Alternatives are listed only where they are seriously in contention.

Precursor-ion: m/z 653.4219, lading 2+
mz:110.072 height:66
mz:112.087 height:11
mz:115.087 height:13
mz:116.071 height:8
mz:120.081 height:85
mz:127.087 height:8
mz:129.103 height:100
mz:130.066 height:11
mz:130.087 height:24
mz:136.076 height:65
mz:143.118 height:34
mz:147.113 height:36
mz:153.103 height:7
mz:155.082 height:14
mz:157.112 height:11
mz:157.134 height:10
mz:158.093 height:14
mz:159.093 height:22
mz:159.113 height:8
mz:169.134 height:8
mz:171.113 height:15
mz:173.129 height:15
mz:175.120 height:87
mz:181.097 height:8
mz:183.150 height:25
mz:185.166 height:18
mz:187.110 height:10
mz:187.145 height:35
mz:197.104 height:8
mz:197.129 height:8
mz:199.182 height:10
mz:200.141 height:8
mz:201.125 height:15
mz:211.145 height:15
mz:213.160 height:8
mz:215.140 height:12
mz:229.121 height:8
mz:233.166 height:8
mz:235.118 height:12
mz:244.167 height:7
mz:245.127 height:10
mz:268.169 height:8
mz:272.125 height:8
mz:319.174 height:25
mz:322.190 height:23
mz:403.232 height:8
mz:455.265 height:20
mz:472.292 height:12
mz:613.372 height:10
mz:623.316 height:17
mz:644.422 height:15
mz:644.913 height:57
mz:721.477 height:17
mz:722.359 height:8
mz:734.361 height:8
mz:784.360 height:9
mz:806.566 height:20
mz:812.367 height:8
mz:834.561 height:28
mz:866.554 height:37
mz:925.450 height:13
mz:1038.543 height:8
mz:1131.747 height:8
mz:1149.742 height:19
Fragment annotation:
mz,ion
175.120,y1 +R
472.292,y4 +PLS
866.554,y8
1149.742,y11 +GLI
721.477,b7
834.561,b8 +I
158.093,y1-NH3
245.127,y2-NH3
455.265,y4-NH3
197.104,b2-NH3
806.566,a8
644.422,p-H2O++
644.913,p-NH3++
112.087,imm R-NH3
Candidate sequences: {"RGLIPLAIPLSR": "probable"}
Elemental formula: C60H108N18O14
Monoisotopic mass: 1304.8292 Da
Precursor error: +0.0 ppm
Explained intensity: 28%
Neutral mass: 1304.829 Da
Order not shown by the fragments: G2-I4, P5-A7, P9-S11

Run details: The digestion used trypsin. MS2 fragmentation method: HCD.